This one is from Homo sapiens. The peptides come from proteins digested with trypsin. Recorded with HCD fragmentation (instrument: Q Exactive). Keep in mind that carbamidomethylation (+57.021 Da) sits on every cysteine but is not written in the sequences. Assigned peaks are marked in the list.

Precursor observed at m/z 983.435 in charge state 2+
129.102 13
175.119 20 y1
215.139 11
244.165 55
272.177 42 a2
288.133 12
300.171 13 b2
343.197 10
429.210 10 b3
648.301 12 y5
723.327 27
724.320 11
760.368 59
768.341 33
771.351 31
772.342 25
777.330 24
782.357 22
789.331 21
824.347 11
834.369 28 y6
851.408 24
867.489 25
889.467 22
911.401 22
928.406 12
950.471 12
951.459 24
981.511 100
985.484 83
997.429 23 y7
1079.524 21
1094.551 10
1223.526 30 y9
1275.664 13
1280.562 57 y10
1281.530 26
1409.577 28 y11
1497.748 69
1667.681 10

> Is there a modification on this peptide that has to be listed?
No.

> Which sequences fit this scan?
WIEQEGPEYWDQETR
Probability: 99%

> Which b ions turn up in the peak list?
b2 and b3.

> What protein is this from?
HLA class I histocompatibility antigen, A alpha chain (HLA-A, P04439), residues 75 to 89.

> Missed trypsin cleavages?
No site was missed.

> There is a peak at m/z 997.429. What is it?
For m/z 997.429, the assignment is y7: the last 7 residues (YWDQETR), charge 1+.